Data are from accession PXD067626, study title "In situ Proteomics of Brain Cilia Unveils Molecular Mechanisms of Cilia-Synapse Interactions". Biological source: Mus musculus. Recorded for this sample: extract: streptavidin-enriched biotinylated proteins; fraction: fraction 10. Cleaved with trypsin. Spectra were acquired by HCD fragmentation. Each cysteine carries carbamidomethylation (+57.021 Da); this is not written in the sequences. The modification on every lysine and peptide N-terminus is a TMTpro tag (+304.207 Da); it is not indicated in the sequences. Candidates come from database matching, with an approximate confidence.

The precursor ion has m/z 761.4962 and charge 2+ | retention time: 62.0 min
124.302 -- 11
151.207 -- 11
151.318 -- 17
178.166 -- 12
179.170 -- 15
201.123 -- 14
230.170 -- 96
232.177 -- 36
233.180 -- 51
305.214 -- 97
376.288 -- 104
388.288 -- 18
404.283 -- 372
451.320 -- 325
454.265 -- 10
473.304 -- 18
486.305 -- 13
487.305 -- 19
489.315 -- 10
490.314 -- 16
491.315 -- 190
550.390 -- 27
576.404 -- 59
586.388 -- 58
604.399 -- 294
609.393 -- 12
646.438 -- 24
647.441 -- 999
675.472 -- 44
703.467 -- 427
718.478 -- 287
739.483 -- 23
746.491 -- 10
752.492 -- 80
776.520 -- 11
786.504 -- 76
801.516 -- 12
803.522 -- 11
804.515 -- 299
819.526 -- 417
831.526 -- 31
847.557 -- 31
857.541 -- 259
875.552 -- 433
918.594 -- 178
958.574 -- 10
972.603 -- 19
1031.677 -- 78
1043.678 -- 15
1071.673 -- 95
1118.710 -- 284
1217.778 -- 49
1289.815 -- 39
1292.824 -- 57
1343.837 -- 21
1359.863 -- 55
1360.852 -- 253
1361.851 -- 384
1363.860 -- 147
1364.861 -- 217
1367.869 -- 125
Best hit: VSLVTAPVK, firm, 99%
Modifications: only the fixed ones; Calculated monoisotopic mass: 1520.9787 Da; Mass error: -0.6 ppm; Cleavages seen: 8 of 8; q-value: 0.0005; From protein: Reticulon-1 (Rtn1, Q8K0T0); Protein positions: 274-282; Observed mass: 1520.978 Da; Order taken from the database: none
Explained peaks: y3 647.441, b6 875.552, b4 703.467, y5 819.526, b1 404.283, y1 451.320, b5 804.515, b3 604.399, y4 718.478, y8 1118.710, b6-H2O 857.541, b2 491.315, y6 918.594, a1 376.288, whole tag 305.214, b8 1071.673, precursor-H2O²⁺ 752.492, y7 1031.677, b5-H2O 786.504, a3 576.404, b3-H2O 586.388, a4 675.472, a6 847.557, y2 550.390, b7 972.603, b2-H2O 473.304, a8 1043.678, int. SL 201.123, y5-H2O 801.516, a5 776.520